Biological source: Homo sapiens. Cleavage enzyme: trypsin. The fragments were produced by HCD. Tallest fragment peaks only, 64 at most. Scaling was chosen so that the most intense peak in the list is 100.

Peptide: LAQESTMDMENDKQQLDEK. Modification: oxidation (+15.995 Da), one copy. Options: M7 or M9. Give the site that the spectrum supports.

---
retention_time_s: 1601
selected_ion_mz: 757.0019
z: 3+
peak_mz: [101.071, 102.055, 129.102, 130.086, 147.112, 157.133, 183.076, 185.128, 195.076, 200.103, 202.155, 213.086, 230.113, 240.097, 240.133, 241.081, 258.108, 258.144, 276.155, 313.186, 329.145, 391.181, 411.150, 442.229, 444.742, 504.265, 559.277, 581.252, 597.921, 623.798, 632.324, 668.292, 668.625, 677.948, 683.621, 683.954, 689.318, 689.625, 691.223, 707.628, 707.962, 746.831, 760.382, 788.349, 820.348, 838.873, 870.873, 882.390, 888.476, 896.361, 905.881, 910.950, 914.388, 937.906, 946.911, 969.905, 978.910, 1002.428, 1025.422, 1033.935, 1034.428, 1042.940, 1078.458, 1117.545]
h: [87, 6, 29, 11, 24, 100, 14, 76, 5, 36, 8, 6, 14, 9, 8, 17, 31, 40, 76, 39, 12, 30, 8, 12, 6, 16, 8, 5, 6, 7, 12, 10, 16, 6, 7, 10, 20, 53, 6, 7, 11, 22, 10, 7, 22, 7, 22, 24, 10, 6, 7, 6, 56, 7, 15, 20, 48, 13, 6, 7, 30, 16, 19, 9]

M7 accounts for y11++ at 689.318 and y12++ at 746.831, which M9 cannot do. M7 is the modified position, so the peptide reads LAQESTM[+15.9949]DMENDKQQLDEK.

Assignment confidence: very strong
Marked peaks: 101.071 = Q immonium, 102.055 = E immonium, 129.102 = y1-H2O, 130.086 = y1-NH3, 147.112 = y1, 157.133 = a2, 185.128 = b2, 200.103 = int. AQ, 230.113 = int. QE-CO, 240.097 = int. QE-H2O, 258.108 = int. QE, 258.144 = y2-H2O, 276.155 = y2, 313.186 = b3, 329.145 = int. AQE, 391.181 = y3, 442.229 = b4, 444.742 = y7++, 504.265 = y4, 559.277 = y9++, 623.798 = y10++, 632.324 = y5, 689.318 = y11++, 746.831 = y12++, 760.382 = y6, 788.349 = y13-CH4SO++, 820.348 = y13++, 838.873 = y14-CH4SO++, 870.873 = y14++, 882.390 = y15-CH4SO++, 888.476 = y7, 905.881 = y15-NH3++, 914.388 = y15++, 946.911 = y16-CH4SO++, 969.905 = y16-H2O++, 978.910 = y16++, 1033.935 = y17-H2O++, 1034.428 = y17-NH3++, 1042.940 = y17++, 1078.458 = y18++, 1117.545 = y9